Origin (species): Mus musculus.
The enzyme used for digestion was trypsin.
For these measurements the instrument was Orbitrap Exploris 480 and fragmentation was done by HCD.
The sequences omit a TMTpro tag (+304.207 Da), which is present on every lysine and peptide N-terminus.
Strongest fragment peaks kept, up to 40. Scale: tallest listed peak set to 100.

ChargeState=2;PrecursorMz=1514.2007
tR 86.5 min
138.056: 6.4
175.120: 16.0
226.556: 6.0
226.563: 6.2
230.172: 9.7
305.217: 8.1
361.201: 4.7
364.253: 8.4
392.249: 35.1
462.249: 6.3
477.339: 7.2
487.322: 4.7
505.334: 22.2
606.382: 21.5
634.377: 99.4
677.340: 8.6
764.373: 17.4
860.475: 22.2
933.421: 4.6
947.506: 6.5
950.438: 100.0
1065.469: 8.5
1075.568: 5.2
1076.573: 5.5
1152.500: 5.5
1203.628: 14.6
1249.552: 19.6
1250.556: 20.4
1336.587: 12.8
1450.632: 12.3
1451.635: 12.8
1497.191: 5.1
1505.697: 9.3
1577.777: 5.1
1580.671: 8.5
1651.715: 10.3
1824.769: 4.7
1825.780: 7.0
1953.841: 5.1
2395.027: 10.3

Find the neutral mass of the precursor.
3026.387 Da, found by subtracting 1.00728 from the m/z and multiplying the difference by 2.

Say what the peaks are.
y1 +R: 175.120
y2 +W: 361.201
y3 +T: 462.249
y5 +SQ: 677.340
y6 +S: 764.373
y8 +GE: 950.438
y9 +D: 1065.469
y10 +S: 1152.500
y11 +P: 1249.552
y12 +S: 1336.587
y13 +N: 1450.632
y17: 1824.769
b1 +S: 392.249
b2 +L: 505.334
b3 +E: 634.377
b5 +PE: 860.475
b6 +S: 947.506
b7 +Q: 1075.568
b8 +Q: 1203.628
b12: 1577.777
b2-H2O: 487.322
a1: 364.253
a2: 477.339
a3: 606.382
precursor-NH3++: 1505.697
whole tag: 305.217
b7 iso1: 1076.573
y11 iso1: 1250.556
y13 iso1: 1451.635
y17 iso1: 1825.780

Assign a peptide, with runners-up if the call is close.
SLEPESQQSSAENSPSDGESSQTWR
Match probability: 99%
Runners-up: none

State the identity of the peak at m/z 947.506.
Assignment for m/z 947.506: b6, i.e. the first 6 residues (SLEPES), charge 1+.

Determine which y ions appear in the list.
y1, y2, y3, y5, y6, y8, y9, y10, y11, y12, y13 and y17.

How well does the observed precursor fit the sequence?
The error is +6.8 ppm, given a calculated m/z of 1514.1904.